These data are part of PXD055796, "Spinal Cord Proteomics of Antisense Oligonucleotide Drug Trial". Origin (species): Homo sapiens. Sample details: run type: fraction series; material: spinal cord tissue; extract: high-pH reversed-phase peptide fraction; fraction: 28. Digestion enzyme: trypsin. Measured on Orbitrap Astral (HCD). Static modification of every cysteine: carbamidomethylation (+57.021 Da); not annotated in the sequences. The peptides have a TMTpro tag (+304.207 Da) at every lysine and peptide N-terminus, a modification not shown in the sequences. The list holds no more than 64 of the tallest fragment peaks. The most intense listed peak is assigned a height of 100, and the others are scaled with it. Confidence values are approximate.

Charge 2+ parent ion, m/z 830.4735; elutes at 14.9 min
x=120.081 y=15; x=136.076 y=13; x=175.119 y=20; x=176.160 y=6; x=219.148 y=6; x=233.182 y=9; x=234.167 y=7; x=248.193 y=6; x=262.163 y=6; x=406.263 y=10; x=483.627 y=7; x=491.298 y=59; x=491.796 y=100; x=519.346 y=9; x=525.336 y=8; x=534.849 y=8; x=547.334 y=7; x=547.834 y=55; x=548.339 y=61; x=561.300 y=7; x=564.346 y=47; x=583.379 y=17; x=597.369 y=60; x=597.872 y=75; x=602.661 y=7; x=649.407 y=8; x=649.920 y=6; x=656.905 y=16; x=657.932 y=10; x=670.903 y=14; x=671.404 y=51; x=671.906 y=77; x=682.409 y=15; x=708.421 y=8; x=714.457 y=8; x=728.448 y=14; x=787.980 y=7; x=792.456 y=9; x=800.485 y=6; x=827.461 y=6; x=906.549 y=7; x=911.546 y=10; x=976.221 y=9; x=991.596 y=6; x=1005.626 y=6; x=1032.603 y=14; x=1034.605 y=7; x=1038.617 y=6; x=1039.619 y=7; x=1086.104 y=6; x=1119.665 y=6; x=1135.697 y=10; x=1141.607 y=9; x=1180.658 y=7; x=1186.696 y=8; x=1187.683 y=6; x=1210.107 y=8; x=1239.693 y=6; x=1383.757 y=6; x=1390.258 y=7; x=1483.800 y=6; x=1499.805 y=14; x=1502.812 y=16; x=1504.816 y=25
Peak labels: 175.119 (y1); 564.346 (y4); 792.456 (y6); 1141.607 (y8); 406.263 (b1); 519.346 (b2); 682.409 (b3); 547.334 (y4-NH3); 136.076 (immonium Y)
Candidate: TIYWIDYIIR (confidence 90%)
Precursor mass error: -1.9 ppm | Share of listed intensity explained: 13% | Bonds covered: 6 of 9 | From protein: 2-hydroxyacylsphingosine 1-beta-galactosyltransferase (UGT8, Q16880) | Location: 444-453 | Neutral mass: 1658.932 Da